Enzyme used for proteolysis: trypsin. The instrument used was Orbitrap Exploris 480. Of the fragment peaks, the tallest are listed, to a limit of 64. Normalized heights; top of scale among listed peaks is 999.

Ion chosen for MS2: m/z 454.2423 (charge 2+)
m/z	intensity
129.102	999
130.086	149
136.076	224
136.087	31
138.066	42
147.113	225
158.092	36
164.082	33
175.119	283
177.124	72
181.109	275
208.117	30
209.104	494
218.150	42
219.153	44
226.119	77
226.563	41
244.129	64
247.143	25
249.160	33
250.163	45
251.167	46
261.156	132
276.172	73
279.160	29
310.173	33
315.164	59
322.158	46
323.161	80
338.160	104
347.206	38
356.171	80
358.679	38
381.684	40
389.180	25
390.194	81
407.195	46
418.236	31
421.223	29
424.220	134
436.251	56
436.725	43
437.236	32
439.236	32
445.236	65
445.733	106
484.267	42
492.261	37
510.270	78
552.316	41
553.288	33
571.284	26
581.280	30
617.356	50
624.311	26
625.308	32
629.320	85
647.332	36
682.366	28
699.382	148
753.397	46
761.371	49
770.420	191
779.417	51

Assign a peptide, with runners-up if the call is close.
HAFKYNK (99%)

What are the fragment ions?
147.113: y1; 261.156: y2; 424.220: y3; 552.316: y4; 699.382: y5; 770.420: y6; 209.104: b2; 356.171: b3; 484.267: b4; 647.332: b5; 761.371: b6; 129.102: y1-H2O; 130.086: y1-NH3; 244.129: y2-NH3; 407.195: y3-NH3; 753.397: y6-NH3; 338.160: b3-H2O; 629.320: b5-H2O; 315.164: b5-H2O(2+); 181.109: a2; 445.236: prec-H2O(2+); 445.733: prec-NH3(2+); 276.172: FK internal; 347.206: AFK internal; 439.236: FKY internal; 510.270: AFKY internal; 136.076: imm(Y)

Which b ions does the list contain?
b2, b3, b4, b5 and b6.

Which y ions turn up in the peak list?
y1, y2, y3, y4, y5 and y6.